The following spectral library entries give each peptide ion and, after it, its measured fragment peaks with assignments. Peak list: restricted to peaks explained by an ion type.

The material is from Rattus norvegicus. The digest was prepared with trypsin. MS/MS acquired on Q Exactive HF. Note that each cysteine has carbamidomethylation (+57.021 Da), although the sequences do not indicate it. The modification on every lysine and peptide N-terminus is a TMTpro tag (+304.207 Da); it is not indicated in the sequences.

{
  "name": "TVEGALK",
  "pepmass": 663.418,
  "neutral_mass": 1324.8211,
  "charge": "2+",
  "ions": [[305.21,0.609,"whole tag"],[406.26,0.678,"b(1)"],[451.32,1.000,"y(1)"],[505.33,0.411,"b(2)"],[564.40,0.475,"y(2)"],[634.37,0.657,"b(3)"],[691.40,0.364,"b(4)"],[692.46,0.767,"y(4)"],[762.43,0.934,"b(5)"],[821.51,0.543,"y(5)"],[875.52,0.773,"b(6)"],[920.58,0.370,"y(6)"]]
}
Posterior probability: 0.99